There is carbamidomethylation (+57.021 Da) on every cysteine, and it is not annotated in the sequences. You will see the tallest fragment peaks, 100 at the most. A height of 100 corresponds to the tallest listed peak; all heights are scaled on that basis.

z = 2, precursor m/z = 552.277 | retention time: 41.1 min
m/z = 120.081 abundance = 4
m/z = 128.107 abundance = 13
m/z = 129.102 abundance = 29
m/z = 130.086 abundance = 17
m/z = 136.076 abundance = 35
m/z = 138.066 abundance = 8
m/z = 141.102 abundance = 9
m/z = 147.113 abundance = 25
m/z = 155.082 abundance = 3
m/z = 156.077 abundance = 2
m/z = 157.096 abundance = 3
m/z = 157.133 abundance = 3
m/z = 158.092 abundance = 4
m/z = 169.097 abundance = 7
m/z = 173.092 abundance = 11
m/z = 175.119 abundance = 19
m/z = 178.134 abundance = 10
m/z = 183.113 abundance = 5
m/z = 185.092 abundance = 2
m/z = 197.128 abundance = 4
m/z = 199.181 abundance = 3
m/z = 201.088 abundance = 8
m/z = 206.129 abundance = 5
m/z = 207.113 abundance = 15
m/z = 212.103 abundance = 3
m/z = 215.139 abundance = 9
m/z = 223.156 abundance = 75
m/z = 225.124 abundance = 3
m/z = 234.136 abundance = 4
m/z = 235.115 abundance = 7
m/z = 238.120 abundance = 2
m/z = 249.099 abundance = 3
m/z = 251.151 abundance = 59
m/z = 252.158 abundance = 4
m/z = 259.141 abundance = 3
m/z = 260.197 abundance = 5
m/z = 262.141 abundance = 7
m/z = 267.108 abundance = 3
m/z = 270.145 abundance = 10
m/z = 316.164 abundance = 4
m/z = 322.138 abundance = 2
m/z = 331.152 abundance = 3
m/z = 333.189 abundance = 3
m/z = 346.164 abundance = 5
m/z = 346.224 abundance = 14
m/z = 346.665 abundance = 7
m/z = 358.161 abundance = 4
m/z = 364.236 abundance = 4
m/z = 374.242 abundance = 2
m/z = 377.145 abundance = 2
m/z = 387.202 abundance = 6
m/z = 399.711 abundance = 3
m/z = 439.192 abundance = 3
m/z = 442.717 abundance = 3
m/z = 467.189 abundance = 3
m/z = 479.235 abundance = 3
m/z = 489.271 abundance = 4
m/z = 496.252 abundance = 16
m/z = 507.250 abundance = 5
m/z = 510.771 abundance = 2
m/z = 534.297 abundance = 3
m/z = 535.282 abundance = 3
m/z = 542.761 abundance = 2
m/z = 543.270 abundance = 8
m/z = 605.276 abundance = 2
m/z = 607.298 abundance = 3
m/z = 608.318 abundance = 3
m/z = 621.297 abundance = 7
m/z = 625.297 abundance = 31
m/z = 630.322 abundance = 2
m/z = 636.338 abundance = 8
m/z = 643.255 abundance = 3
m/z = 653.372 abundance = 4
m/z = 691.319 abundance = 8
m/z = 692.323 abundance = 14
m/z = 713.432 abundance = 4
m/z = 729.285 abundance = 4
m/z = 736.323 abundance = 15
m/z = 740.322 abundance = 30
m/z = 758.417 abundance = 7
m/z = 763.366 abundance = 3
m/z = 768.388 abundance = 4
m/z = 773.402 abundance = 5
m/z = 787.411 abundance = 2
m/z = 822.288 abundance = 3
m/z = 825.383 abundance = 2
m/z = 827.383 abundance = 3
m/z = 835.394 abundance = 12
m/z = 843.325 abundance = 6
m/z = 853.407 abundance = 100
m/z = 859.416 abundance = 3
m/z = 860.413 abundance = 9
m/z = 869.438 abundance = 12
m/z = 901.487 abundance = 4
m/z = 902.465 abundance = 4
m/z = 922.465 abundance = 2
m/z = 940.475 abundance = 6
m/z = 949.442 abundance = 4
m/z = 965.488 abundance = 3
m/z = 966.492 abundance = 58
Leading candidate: HLIDEYGTR
Probability: 99%
Elemental formula: C48H74N14O16 | Calculated mass: 1102.5407 Da | Cleavages seen: 7 of 8 | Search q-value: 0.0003 | Source protein: Peptidase M14 domain-containing protein (A0A8R2AJU2) | Taxon: Bombyx mori | Precursor neutral mass: 1102.539 Da | Residues whose order the peaks leave open: G7-T8
Peak annotations: y1 at 175.119 | y3 at 333.189 | y4 at 496.252 | y5 at 625.297 | y6 at 740.322 | y7 at 853.407 | y8 at 966.492 | b2 at 251.151 | b3 at 364.236 | y1-NH3 at 158.092 | y2-NH3 at 259.141 | y3-NH3 at 316.164 | y7-H2O at 835.394 | b3-H2O at 346.224 | a2 at 223.156 | parent-H2O(2+) at 543.270 | int. YGT at 322.138 | int. IDE at 358.161 | Imm-Y at 136.076

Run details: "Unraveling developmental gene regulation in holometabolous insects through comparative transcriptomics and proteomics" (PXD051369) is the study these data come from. The sample was taken from Bombyx mori. Sample details: material: whole animal; time: pupa, day 3 post-pupation; stage: pupa. Protease: trypsin. For these measurements the instrument was Orbitrap Exploris 480 and fragmentation was done by HCD.